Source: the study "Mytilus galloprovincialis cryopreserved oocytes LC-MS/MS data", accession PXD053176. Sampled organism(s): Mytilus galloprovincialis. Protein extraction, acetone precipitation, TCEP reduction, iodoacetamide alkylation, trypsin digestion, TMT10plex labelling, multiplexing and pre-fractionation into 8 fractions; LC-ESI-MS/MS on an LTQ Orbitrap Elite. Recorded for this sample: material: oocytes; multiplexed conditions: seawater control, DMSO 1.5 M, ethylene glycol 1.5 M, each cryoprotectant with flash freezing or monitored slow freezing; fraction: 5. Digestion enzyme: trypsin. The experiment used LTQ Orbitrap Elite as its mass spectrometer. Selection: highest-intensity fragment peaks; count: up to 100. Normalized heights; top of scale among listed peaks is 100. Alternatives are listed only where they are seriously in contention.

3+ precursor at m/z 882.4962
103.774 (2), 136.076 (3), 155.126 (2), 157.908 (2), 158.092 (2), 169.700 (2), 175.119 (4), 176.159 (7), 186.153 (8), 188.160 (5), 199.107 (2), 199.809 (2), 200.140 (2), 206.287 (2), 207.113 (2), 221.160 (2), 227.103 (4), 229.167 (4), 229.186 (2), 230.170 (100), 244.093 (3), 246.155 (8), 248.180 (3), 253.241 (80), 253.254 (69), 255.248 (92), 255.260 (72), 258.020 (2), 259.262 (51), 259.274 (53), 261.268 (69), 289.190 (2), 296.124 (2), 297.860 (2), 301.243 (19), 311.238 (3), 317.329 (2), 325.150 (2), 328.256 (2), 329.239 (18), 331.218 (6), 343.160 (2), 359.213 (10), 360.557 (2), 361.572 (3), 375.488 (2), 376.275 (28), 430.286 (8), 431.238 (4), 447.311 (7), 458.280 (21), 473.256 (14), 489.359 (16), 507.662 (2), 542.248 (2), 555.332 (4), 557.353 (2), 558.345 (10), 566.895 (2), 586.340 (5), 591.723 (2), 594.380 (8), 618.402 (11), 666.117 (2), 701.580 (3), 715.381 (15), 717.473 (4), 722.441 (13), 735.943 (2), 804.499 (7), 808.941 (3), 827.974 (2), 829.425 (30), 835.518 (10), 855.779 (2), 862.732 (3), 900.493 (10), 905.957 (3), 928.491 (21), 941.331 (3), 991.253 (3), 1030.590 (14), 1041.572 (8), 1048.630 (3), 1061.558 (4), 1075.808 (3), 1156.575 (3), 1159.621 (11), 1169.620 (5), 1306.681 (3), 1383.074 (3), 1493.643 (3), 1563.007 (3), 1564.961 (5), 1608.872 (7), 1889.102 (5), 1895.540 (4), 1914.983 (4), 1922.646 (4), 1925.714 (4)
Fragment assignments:
y1 +K[TMT6plex]: 376.275
y2 +L: 489.359
y3 +E: 618.402
y4 +V: 717.473
y5 +S: 804.499
y7 +PE: 1030.590
b1 +[TMT6plex]-V: 329.239
b2 +E: 458.280
b3 +P: 555.332
a1: 301.243
a2: 430.286
whole tag: 230.170
First choice: [TMT6plex]-VEPPK[TMT6plex]GWSFEPESVELK[TMT6plex]
Posterior probability: 90%
Other contenders: n/a
Modified residues: a TMT 6/10/11-plex tag on the N-terminus, a TMT 6/10/11-plex tag on K5 and a TMT 6/10/11-plex tag on K17
Intensity explained: 22%
Backbone bonds with an ion: 9 of 16
Organism: Mytilus galloprovincialis
Neutral mass: 2644.467 Da
Order not fixed by the main ion series: P4-E10, P11-E12
Probable co-eluting peptide: [TMT6plex]-ENIENVIQFAK[TMT6plex], 2+, precursor 882.01. Ions: y2 447.311, b2 473.256, b3 586.340, y3 594.380, b4 715.381, y4 722.441, b5 829.425, y5 835.518, b6 928.491, b7 1041.572, y7 1048.630